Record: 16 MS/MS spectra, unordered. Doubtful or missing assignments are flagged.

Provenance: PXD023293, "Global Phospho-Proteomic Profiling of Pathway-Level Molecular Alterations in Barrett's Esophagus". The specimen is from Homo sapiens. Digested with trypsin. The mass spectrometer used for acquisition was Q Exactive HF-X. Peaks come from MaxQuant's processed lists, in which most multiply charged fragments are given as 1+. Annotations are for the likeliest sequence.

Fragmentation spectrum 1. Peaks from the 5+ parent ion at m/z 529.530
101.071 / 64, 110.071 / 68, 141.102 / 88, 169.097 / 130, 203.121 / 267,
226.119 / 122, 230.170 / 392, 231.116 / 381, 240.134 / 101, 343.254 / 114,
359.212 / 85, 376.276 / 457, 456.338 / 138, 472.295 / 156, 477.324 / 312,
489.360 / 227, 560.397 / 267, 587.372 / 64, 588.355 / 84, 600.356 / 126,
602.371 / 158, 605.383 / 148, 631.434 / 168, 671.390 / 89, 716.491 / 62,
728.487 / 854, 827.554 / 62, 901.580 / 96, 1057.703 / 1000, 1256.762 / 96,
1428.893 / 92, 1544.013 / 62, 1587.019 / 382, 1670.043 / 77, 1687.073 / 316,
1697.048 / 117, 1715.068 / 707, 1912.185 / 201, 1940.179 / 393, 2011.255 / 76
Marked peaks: 376.276 y1 +K(tmt) | 477.324 y2 +T | 605.383 y3 +Q | 359.212 b1 +(tmt)-E | 472.295 b2 +I | 600.356 b3 +Q | 671.390 b4 +A | 1256.762 b7 +LK(tmt)D | 1715.068 b9 +TK(tmt) | 1940.179 b11 +PQ | 587.372 y3-H2O | 588.355 y3-NH3 | 1697.048 b9-H2O | 1687.073 a9 | 1912.185 a11 | 101.071 imm(Q) | 230.170 whole tag
Rank 1: (tmt)-EIQALK(tmt)DTK(tmt)PQVQTK(tmt) 0.99
Monoisotopic mass: 2642.6142 Da
Order not shown by the fragments: L5-D7, T8-K9, P10-Q11

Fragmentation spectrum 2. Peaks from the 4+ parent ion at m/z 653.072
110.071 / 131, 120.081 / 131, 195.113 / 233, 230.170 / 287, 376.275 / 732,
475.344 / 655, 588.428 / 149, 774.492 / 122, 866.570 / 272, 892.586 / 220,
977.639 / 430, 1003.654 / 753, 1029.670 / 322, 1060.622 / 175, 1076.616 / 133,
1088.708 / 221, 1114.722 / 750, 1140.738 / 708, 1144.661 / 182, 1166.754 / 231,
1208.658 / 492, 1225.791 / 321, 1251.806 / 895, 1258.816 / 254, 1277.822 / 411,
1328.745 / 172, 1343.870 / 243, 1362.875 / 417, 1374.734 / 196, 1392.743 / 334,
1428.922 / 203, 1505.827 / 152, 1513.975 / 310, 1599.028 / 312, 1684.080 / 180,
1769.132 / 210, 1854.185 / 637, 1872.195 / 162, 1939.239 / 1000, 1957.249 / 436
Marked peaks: 376.275 y1 +K(tmt) | 475.344 y2 +V | 230.170 whole tag
Rank 1: (tmt)-EC(cam)DTDGWTNDIPIC(cam)EVVK(tmt) 0.60

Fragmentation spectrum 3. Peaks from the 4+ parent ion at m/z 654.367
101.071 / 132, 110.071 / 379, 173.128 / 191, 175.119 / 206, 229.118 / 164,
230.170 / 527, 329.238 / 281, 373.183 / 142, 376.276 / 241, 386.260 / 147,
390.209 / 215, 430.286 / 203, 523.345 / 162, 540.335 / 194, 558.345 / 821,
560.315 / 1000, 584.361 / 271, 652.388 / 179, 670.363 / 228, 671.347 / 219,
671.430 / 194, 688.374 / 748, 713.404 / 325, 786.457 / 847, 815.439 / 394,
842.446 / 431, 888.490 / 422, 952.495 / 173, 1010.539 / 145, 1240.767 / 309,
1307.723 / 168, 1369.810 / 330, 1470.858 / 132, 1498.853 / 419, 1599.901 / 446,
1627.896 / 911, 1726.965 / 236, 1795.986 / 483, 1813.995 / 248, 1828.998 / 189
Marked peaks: 175.119 y1 +R | 390.209 y3 +NT | 560.315 y5 +GI | 688.374 y6 +Q | 888.490 y8 +SL | 1828.998 y14 | 329.238 b1 +(tmt)-V | 430.286 b2 +T | 558.345 b3 +Q | 671.430 b4 +L | 786.457 b5 +D | 1240.767 b7 +PK(tmt) | 1369.810 b8 +E | 1498.853 b9 +E | 1627.896 b10 +E | 1726.965 b11 +V | 1813.995 b12 +S | 373.183 y3-NH3 | 670.363 y6-H2O | 671.347 y6-NH3 | 540.335 b3-H2O | 1795.986 b12-H2O | 1470.858 a9 | 1599.901 a10 | 1307.723 precursor 2+ | 229.118 int(LD) | 584.361 int(PK(tmt)E) | 713.404 int(PK(tmt)EE) | 842.446 int(PK(tmt)EEE) | 101.071 imm(Q) | 230.170 whole tag
Rank 1: (tmt)-VTQLDPK(tmt)EEEVSLQGINTR 0.99
Monoisotopic mass: 2613.4379 Da
Order not shown by the fragments: P6-K7, G15-I16, N17-T18

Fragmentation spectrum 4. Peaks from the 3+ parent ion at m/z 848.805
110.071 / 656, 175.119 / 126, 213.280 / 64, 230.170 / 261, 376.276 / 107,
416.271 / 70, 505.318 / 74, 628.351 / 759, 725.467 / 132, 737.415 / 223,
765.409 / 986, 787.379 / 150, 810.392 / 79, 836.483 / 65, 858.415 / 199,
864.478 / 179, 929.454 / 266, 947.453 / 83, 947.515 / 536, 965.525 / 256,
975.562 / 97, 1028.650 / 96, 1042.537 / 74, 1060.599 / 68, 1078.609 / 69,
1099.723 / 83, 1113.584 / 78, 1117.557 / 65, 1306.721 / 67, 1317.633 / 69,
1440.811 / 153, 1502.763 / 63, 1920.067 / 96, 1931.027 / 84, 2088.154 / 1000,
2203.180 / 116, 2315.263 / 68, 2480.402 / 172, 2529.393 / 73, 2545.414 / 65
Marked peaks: 376.276 y1 +K(tmt) | 505.318 y2 +E | 1028.650 b5 | 1440.811 b9-CH4SO | 230.170 whole tag
Rank 1: (tmt)-EQLK(tmt)AVM(ox)DDFAAFVEK(tmt) 0.60

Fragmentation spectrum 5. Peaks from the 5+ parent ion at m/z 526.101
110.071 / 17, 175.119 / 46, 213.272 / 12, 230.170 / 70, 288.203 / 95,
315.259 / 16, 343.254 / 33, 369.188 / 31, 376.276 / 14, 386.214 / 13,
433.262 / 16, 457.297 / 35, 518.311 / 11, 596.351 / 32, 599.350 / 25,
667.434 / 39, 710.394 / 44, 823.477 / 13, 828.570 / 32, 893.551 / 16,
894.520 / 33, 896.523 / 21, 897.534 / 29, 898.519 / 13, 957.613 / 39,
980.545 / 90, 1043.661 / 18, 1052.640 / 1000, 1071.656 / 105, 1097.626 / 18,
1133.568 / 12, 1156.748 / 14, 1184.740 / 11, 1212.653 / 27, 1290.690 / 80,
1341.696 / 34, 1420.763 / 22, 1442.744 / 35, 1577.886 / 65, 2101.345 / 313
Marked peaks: 175.119 y1 +R | 1097.626 y7 | 1212.653 y8 +D | 1341.696 y9 +E | 1442.744 y10 +T | 343.254 b1 +(tmt)-L | 828.570 b4 +AGK(tmt) | 957.613 b5 +E | 1071.656 b6 +N | 1184.740 b7 +I | 315.259 a1 | 1043.661 a6 | 1156.748 a7 | 110.071 imm(H) | 230.170 whole tag
Rank 1: (tmt)-LAGK(tmt)ENITEDEAK(tmt)EVHR 0.99
Monoisotopic mass: 2625.4695 Da
Order not shown by the fragments: A2-K4, E11-H16

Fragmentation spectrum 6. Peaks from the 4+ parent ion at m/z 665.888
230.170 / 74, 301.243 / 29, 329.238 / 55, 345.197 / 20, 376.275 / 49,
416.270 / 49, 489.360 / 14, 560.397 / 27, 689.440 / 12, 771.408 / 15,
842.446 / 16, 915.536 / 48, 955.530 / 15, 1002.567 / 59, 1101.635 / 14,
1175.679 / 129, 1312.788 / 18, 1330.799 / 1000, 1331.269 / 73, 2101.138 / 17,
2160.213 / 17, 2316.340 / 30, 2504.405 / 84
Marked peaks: 376.275 y1 +K(tmt) | 560.397 y3 +LA | 2316.340 y15 | 345.197 b1 +(tmt)-D | 2101.138 b13 | 1101.635 y14-NH3 2+ | 230.170 whole tag
Rank 1: (tmt)-DPGTVANK(tmt)K(tmt)EEEDLAK(tmt) 0.60

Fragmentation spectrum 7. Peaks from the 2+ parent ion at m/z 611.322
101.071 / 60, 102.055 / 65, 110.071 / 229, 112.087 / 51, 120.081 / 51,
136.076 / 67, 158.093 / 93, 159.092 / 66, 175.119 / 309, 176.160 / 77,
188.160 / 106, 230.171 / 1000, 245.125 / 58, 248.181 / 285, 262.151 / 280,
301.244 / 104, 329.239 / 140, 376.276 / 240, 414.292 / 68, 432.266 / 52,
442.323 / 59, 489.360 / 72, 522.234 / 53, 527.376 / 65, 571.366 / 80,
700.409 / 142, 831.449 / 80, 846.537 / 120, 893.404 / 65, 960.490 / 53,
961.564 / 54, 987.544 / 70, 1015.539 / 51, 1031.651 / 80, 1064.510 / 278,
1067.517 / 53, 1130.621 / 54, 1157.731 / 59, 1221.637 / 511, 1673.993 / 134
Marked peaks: 175.119 y1 +R | 262.151 y2 +S | 522.234 y4 +ME | 893.404 y7 +LEE | 329.239 b1 +(tmt)-V | 442.323 b2 +L | 571.366 b3 +E | 700.409 b4 +E | 831.449 b5 +M | 960.490 b6 +E | 158.093 y1-NH3 | 245.125 y2-NH3 | 301.244 a1 | 1221.637 precursor | 102.055 imm(E) | 112.087 imm(R-NH3) | 230.171 whole tag
Rank 1: (tmt)-VLEEMESR 0.99
Monoisotopic mass: 1220.6274 Da
Order not shown by the fragments: none

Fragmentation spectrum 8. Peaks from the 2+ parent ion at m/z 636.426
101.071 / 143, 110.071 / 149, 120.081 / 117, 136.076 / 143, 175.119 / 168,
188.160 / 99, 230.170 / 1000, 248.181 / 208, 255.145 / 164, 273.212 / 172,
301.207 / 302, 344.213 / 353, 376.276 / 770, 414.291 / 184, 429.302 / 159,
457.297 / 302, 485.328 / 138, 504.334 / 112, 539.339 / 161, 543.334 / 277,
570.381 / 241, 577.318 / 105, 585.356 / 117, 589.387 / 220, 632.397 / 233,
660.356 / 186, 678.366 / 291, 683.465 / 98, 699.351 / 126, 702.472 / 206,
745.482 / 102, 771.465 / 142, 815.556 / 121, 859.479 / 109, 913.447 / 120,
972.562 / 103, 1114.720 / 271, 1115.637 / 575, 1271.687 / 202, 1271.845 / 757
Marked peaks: 376.276 y1 +K(tmt) | 589.387 y4 +GGV | 702.472 y5 +L | 815.556 y6 +I | 344.213 b1 +(tmt)-N | 457.297 b2 +I | 570.381 b3 +I | 683.465 b4 +L | 429.302 a2 | 1271.845 precursor | 230.170 whole tag
Rank 1: (tmt)-NIILGGVK(tmt) 0.99
Monoisotopic mass: 1270.8379 Da
Order not shown by the fragments: G5-V7

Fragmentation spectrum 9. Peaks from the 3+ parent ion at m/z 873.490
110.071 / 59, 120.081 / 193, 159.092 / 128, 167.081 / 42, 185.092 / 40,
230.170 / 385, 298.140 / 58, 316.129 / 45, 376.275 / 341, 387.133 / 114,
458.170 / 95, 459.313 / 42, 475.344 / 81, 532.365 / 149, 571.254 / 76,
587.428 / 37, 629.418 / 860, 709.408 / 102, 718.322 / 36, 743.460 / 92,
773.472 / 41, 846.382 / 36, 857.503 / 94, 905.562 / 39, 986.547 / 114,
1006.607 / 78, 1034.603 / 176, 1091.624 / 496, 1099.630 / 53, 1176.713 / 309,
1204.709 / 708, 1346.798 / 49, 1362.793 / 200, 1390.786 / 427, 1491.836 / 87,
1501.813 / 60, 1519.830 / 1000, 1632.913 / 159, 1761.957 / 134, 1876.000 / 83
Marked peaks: 376.275 y1 +K(tmt) | 475.344 y2 +V | 532.365 y3 +G | 629.418 y4 +P | 743.460 y5 +N | 857.503 y6 +N | 986.547 y7 +E | 1099.630 y8 +I | 587.428 b1 +(tmt)-K(tmt) | 905.562 b4 +GFN | 1034.603 b5 +E | 1091.624 b6 +G | 1204.709 b7 +L | 1390.786 b8 +W | 1519.830 b9 +E | 1632.913 b10 +I | 1761.957 b11 +E | 1876.000 b12 +N | 1501.813 b9-H2O | 1006.607 a5 | 1176.713 a7 | 1362.793 a8 | 1491.836 a9 | 316.129 int(WE) | 120.081 imm(F) | 159.092 imm(W) | 230.170 whole tag
Rank 1: (tmt)-K(tmt)GFNEGLWEIENNPGVK(tmt) 0.99
Monoisotopic mass: 2617.4473 Da
Order not shown by the fragments: G2-N4

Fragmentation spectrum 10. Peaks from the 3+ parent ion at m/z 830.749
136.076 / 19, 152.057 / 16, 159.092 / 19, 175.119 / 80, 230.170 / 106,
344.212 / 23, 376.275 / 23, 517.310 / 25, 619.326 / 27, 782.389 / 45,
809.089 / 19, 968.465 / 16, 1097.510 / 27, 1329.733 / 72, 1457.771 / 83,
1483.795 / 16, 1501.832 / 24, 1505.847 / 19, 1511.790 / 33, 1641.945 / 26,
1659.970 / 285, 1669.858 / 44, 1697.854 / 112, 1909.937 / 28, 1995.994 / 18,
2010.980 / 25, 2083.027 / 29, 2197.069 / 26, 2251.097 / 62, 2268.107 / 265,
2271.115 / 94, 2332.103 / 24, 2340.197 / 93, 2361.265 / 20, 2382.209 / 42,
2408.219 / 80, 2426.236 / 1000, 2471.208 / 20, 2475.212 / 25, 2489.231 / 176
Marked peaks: 175.119 y1 +R | 517.310 y4 +TLQ | 344.212 b1 +(tmt)-N | 619.326 b4 +SST | 782.389 b5 +Y | 968.465 b6 +W | 1097.510 b7 +E | 1511.790 b9 +GK(tmt) | 1697.854 b11 +AD | 1329.733 y10-CH4SO | 1995.994 y15-CH4SO | 2083.027 y16-CH4SO | 1909.937 b13-CH4SO | 2010.980 b14-CH4SO | 1483.795 a9 | 1669.858 a11 | 136.076 imm(Y) | 159.092 imm(W) | 230.170 whole tag
Rank 1: (tmt)-NSSTYWEGK(tmt)ADM(ox)ETLQR 0.90
Monoisotopic mass: 2489.2262 Da
Order not shown by the fragments: S2-T4, G8-K9, A10-D11, M12-E13, T14-Q16

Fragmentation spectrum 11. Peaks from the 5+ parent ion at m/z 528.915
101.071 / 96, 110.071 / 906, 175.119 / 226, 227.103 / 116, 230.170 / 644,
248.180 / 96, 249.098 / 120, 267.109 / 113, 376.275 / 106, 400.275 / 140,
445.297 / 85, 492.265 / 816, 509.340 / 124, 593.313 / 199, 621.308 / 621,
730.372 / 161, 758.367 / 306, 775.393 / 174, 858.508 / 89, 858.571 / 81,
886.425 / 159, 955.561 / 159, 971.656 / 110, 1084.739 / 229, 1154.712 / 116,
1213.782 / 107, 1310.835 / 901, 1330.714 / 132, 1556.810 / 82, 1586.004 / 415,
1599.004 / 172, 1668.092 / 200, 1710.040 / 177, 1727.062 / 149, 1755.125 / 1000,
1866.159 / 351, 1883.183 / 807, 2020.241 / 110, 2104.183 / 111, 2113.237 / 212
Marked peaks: 175.119 y1 +R | 858.571 y5 | 971.656 y6 +L | 1084.739 y7 +I | 1213.782 y8 +E | 1310.835 y9 +P | 1668.092 y10 +K(tmt) | 1755.125 y11 +S | 1883.183 y12 +Q | 2020.241 y13 +H | 492.265 b2 +(tmt)-FD | 621.308 b3 +E | 758.367 b4 +H | 886.425 b5 +Q | 1330.714 b7 +SK(tmt) | 1556.810 b9 +PE | 1866.159 y12-NH3 | 593.313 a3 | 730.372 a4 | 227.103 int(PE) | 249.098 int(EH-H2O) | 267.109 int(EH) | 445.297 int(SK(tmt)) | 101.071 imm(Q) | 110.071 imm(H) | 230.170 whole tag
Rank 1: (tmt)-FDEHQSK(tmt)PEILNLVK(tmt)R 0.99
Monoisotopic mass: 2639.5368 Da
Order not shown by the fragments: F1-D2, N12-K15

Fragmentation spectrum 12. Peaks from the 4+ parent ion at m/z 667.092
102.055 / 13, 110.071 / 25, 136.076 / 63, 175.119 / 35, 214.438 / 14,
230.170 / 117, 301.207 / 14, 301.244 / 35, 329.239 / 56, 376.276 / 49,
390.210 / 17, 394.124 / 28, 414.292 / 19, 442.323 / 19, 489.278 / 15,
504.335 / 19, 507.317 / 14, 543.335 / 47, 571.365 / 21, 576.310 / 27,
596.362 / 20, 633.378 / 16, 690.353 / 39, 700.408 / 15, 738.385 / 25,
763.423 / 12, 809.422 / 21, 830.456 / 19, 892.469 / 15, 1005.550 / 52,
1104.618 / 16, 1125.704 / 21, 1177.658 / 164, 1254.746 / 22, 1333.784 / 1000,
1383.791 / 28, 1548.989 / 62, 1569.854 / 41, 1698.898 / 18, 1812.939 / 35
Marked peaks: 175.119 y1 +R | 390.210 y3 +NT | 489.278 y4 +V | 576.310 y5 +S | 690.353 y6 +N | 301.207 b1 +(tmt)-A | 414.292 b2 +I | 543.335 b3 +E | 1125.704 b6 +PQK(tmt) | 1254.746 b7 +E | 1383.791 b8 +E | 1569.854 b10 +AD | 1698.898 b11 +E | 1812.939 b12 +N | 102.055 imm(E) | 136.076 imm(Y) | 230.170 whole tag
Rank 1: (tmt)-AIEPQK(tmt)EEADENYNSVNTR 0.99
Monoisotopic mass: 2664.3397 Da
Order not shown by the fragments: P4-K6, A9-D10, N17-T18

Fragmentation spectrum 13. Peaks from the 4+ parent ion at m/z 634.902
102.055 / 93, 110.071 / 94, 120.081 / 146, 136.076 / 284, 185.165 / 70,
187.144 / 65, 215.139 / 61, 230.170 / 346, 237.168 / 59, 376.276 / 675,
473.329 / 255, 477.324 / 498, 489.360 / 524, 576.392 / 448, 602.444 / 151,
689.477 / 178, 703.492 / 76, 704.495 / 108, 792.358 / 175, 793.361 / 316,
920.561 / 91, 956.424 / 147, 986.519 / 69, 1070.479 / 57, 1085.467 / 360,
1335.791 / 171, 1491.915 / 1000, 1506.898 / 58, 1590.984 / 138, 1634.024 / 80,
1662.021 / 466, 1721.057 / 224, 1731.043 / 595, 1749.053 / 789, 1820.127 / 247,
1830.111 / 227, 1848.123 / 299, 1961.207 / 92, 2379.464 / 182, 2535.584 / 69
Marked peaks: 376.276 y1 +K(tmt) | 477.324 y2 +T | 576.392 y3 +V | 689.477 y4 +I | 920.561 b4 | 1491.915 b7 +K(tmt)VD | 1590.984 b8 +V | 1662.021 b9 +A | 1749.053 b10 +S | 1848.123 b11 +V | 1961.207 b12 +I | 1731.043 b10-H2O | 1830.111 b11-H2O | 1634.024 a9 | 1721.057 a10 | 1820.127 a11 | 120.081 imm(F) | 230.170 whole tag
Rank 1: (tmt)-AFK(tmt)DK(tmt)VDVASVIVTK(tmt) 0.99
Monoisotopic mass: 2535.5811 Da
Order not shown by the fragments: A1-D4, K5-D7

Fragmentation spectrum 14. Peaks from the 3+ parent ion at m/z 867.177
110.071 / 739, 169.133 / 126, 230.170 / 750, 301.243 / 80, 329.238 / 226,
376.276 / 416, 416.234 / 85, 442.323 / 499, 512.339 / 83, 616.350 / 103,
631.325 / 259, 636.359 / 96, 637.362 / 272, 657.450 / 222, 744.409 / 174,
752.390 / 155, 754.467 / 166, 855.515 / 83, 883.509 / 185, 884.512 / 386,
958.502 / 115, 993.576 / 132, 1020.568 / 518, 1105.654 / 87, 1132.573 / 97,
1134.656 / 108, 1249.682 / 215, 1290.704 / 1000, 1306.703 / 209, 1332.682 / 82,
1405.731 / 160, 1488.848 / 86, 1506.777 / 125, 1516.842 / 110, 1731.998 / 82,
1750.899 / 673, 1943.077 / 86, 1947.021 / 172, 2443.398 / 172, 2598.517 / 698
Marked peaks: 376.276 y1 +K(tmt) | 657.450 y4 +PAL | 616.350 b4 | 1943.077 b13 | 1020.568 b14 2+ +P | 230.170 whole tag
Rank 1: (tmt)-LTGDVEELEIQEK(tmt)PALK(tmt) 0.90
Monoisotopic mass: 2598.5089 Da
Order not shown by the fragments: L1-D4, V5-K13, A15-L16

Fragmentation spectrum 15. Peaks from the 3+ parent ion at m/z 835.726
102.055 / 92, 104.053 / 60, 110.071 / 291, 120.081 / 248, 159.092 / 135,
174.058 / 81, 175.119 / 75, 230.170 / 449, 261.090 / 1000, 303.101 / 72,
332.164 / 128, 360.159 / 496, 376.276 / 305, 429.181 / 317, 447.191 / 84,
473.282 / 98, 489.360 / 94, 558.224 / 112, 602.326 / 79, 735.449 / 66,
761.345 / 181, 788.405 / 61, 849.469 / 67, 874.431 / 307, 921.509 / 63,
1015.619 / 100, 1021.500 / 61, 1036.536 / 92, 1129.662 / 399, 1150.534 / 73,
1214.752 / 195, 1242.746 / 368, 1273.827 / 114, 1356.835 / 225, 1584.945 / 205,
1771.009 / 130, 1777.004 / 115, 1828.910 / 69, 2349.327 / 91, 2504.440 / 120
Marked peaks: 175.119 y1 +R | 473.282 y5 | 602.326 y6 +E | 788.405 y7 +W | 1150.534 y11 | 1828.910 y18 | 174.058 b1 +(ac)-M | 303.101 b2 +E | 102.055 imm(E) | 104.053 imm(M) | 159.092 imm(W)
Rank 1: (ac)-MESWTPRPSAVASGMSWEAGGIR 0.90
Monoisotopic mass: 2504.1577 Da
Order not shown by the fragments: S3-T5, P6-A12, S13-S16, A19-I22

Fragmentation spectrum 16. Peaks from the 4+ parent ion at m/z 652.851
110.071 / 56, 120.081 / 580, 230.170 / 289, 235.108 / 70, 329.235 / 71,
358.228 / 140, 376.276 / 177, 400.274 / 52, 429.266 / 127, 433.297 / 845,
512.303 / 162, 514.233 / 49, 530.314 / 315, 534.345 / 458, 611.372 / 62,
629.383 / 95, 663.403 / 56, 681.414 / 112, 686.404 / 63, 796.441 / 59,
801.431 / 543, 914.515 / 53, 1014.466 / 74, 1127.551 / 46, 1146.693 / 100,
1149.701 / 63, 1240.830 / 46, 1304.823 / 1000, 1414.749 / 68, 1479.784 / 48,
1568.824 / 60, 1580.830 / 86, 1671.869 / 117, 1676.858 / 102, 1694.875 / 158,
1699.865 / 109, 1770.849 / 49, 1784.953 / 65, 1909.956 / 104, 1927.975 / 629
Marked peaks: 376.276 y1 +K(tmt) | 433.297 y2 +G | 534.345 y3 +T | 681.414 y4 +F | 796.441 y5 +D | 1479.784 y11 | 1580.830 y12 +T | 1694.875 y13 +N | 358.228 b1 +(tmt)-Q | 429.266 b2 +A | 530.314 b3 +T | 629.383 b4 +V | 686.404 b5 +G | 801.431 b6 +D | 914.515 b7 +I | 1414.749 b11 | 1568.824 b13 +PG | 1699.865 b14 +M | 1927.975 b16 +LD | 663.403 y4-H2O | 1676.858 y13-H2O | 512.303 b3-H2O | 611.372 b4-H2O | 1909.956 b16-H2O | 1671.869 a14 | 514.233 int(PGMLD) | 120.081 imm(F) | 230.170 whole tag
Rank 1: (tmt)-QATVGDINTERPGMLDFTGK(tmt) 0.99
Monoisotopic mass: 2607.3732 Da
Order not shown by the fragments: E10-R11, P12-G13